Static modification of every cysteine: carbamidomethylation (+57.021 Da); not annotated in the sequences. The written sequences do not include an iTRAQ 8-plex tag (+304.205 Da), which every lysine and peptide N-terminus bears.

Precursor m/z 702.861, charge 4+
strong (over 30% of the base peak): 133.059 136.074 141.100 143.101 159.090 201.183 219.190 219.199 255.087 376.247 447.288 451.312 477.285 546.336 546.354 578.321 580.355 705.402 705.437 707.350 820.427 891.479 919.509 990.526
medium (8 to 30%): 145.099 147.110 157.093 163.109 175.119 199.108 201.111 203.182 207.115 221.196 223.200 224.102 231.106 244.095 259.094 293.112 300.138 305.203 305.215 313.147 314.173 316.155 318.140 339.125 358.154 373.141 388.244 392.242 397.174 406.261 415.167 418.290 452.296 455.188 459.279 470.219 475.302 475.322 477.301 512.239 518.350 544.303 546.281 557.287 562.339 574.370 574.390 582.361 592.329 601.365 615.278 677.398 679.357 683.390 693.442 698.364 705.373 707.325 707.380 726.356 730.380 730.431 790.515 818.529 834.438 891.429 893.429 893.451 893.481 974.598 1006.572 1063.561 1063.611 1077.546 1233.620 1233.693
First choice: TAPMEGVSFTVDQFTEALEK (probable)
Modified residues: only the fixed ones
Explained intensity: 18%
Backbone bonds with an ion: 9 of 19
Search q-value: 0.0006
Precursor neutral mass: 2807.415 Da
Order taken from the database: P3-M4, G6-V7, F9-A17
Peak assignments:
451.312	y1
580.355	y2
693.442	y3
406.261	b1
477.301	b2
705.402	b4
834.438	b5
990.526	b7
1077.546	b8
562.339	y2-H2O
459.279	b2-H2O
546.354	a3
677.398	a4
698.364	prec-H2O++++
305.215	whole tag

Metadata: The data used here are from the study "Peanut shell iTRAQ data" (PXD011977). The analysed material came from Arachis hypogaea. Sample details: run type: fraction series; material: shell; extract: high-pH reversed-phase peptide fraction; itraq channels: mixed treatment conditions. Digestion was done with trypsin. Instrument: TripleTOF 5600.